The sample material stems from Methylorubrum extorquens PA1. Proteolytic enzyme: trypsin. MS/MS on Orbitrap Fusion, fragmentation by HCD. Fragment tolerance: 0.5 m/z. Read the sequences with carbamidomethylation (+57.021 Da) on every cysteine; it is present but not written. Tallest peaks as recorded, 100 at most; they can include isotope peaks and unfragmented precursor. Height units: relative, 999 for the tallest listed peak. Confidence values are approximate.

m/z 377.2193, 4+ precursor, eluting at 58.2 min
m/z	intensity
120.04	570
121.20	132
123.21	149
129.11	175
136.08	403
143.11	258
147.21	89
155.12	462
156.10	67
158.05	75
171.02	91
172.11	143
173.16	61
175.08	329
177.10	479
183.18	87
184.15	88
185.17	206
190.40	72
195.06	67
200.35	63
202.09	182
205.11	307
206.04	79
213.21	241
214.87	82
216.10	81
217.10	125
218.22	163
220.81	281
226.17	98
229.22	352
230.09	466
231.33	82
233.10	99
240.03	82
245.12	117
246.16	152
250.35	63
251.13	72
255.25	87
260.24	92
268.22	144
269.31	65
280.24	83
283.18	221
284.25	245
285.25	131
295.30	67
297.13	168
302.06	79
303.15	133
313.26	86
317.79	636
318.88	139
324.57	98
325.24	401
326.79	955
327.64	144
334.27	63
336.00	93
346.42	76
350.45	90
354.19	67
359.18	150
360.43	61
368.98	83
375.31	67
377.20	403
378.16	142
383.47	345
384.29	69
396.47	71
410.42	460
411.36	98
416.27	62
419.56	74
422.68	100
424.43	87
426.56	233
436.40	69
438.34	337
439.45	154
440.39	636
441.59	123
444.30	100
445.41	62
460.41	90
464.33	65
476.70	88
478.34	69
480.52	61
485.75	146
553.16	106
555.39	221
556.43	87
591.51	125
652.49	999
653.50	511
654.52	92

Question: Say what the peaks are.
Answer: 175.08: y(1) +R | 440.39: y(3) +HK | 555.39: y(4) +D | 652.49: y(5) +P | 326.79: y(5)²⁺ | 383.47: y(6)²⁺ +L | 284.25: b(3) +LGI | 438.34: b(5) +PG | 120.04: imm. F | 556.43: y(4) M+1 | 653.50: y(5) M+1

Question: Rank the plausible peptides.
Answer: {"LGIPGVGFLPDHKR": "confident"}

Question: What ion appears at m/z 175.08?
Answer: You are looking at y(1) at m/z 175.08, which corresponds to the last residue (R), charge 1+.

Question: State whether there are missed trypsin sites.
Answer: 1 found, after K13.